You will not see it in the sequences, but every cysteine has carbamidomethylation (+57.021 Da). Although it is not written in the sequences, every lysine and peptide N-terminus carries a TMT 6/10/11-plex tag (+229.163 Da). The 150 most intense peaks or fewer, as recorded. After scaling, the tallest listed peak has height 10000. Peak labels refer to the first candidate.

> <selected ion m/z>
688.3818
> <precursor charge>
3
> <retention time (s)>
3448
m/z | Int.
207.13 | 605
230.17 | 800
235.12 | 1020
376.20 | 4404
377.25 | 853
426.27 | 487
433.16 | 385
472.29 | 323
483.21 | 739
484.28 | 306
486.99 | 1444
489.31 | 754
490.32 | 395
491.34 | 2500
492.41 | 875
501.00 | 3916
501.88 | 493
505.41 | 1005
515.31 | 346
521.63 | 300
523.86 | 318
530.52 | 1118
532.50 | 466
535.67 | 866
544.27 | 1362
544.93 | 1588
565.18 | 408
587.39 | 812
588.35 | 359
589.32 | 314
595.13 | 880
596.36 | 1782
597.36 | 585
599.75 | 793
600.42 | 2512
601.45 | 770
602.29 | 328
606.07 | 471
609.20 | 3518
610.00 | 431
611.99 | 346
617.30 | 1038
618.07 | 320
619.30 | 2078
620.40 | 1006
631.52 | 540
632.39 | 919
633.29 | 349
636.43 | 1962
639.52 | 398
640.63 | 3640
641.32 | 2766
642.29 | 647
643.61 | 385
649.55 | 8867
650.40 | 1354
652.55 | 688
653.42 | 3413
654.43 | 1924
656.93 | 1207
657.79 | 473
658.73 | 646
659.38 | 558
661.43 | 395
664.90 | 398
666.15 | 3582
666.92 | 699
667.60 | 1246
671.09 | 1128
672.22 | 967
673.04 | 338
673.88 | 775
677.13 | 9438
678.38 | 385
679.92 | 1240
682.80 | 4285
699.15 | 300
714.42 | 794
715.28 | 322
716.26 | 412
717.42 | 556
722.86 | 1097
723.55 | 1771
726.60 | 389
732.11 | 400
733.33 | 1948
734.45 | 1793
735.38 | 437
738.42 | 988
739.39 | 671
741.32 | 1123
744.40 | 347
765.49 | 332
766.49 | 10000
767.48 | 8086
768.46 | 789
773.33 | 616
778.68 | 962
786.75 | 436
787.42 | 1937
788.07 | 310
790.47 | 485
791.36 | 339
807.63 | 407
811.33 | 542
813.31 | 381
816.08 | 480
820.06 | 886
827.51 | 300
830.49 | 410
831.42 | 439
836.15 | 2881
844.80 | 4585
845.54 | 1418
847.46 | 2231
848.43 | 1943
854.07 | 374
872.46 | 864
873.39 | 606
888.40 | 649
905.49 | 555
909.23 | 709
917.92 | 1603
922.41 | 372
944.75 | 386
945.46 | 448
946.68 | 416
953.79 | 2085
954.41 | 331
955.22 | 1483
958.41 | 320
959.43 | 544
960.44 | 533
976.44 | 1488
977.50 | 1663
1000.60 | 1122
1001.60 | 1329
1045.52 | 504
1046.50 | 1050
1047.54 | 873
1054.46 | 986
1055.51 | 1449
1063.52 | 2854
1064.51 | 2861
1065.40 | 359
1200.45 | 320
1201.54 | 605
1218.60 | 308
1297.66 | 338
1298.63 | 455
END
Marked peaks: 376.20 y1, 377.25 y1 13C, 426.27 b2, 483.21 b3, 484.28 b3 13C, 491.34 y2, 492.41 y2 13C, 501.00 b8^2, 544.27 b9^2, 596.36 b4, 597.36 b4 13C, 609.20 b10^2, 619.30 y3, 620.40 y3 13C, 649.55 y9^2, 653.42 b5, 654.43 b5 13C, 656.93 b11-18^2, 666.15 b11^2, 722.86 b12^2, 733.33 y4, 766.49 b6, 844.80 b14^2, 845.54 b7-18, 847.46 y5, 959.43 y6-17, 976.44 y6, 1000.60 b8, 1046.50 y7-17, 1047.54 y7-17 13C, 1063.52 y7, 1297.66 y9
Call: PVGIGLPHSENNQDK, very high, 99%
PTMs: only the fixed ones
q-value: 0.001
Source protein: YLP motif-containing protein 1 (YLPM1, P49750)
Protein positions: 984-998
Protein's organism: Homo sapiens
Observed mass: 2062.124 Da
Residues the ladder does not order: P1-V2, P7-H8

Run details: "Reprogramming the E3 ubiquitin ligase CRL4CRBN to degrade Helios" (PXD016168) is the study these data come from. Sample from Homo sapiens. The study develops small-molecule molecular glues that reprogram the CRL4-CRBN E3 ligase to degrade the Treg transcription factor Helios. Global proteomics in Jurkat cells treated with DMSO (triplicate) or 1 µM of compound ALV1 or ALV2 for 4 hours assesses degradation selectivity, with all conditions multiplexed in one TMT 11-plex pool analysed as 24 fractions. Sample details: run type: fraction series; strain: Jurkat; material: cells; health: T-cell acute lymphoblastic leukemia cell line; time: 4 hours; tmt channels: vehicle (DMSO) x3, ALV1 1 µM, ALV2 1 µM; fraction: 1. Proteolysis: trypsin. Acquisition details: instrument Orbitrap Fusion Lumos, fragmentation CID. Low-resolution MS/MS; allow 0.5 m/z on fragment masses.